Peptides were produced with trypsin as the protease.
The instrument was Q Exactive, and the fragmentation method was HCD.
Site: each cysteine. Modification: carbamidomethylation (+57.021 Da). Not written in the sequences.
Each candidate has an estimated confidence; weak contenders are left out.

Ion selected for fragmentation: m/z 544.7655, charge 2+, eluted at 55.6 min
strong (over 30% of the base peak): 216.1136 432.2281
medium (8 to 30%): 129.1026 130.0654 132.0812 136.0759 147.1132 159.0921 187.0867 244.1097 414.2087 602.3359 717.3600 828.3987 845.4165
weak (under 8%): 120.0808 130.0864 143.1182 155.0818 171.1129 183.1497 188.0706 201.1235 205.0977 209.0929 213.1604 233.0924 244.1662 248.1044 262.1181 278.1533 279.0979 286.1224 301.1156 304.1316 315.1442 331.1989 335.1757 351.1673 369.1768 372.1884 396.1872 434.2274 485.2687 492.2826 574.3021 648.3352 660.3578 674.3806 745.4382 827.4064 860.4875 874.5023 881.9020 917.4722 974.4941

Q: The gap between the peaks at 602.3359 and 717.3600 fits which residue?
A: The difference is 115.0241, which corresponds to aspartate (D), residue mass 115.0269.

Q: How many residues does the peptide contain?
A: The peptide has 10 residues.

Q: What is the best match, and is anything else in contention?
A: GWQDGIPGMK 99%

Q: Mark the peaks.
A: y1 +K = 147.1132, y2 +M = 278.1533, y3 +G = 335.1757, y4 +P = 432.2281, y6 +GI = 602.3359, y7 +D = 717.3600, y8 +Q = 845.4165, b2 +GW = 244.1097, y1-H2O = 129.1026, y1-NH3 = 130.0864, y8-H2O = 827.4064, y8-NH3 = 828.3987, y8-H2O²⁺ = 414.2087, a2 = 216.1136, internal-GI-CO = 143.1182, internal-PG = 155.0818, internal-GI = 171.1129, internal-PGM = 286.1224, internal-QDG = 301.1156, internal-WQ = 315.1442, imm W = 159.0921

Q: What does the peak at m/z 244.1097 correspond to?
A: The ion b2 accounts for m/z 244.1097: the first 2 residues (GW), charge 1+.

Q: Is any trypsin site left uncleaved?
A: Count: 0.